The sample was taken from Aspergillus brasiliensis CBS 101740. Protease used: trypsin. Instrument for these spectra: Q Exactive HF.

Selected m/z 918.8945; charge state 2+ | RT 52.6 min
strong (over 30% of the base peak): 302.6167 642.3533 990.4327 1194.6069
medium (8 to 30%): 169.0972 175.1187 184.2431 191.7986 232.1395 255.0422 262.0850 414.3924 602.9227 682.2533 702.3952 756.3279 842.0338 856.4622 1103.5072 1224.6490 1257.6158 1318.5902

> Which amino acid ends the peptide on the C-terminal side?
Arginine, R.

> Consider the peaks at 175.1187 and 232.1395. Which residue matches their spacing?
Spacing 57.0208 -> glycine (G), residue mass 57.0215.

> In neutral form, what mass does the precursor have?
Subtract 1.00728 from the m/z and multiply the result by 2: 1835.774 Da.

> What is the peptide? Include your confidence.
M(+15.99)NEQSQISFTMYEGR, 0.99

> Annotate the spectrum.
175.1187	y1
232.1395	y2
262.0850	b2
756.3279	y6
990.4327	y8
1103.5072	y9
1318.5902	y11

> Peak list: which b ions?
b2.

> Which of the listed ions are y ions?
y1, y2, y6, y8, y9 and y11.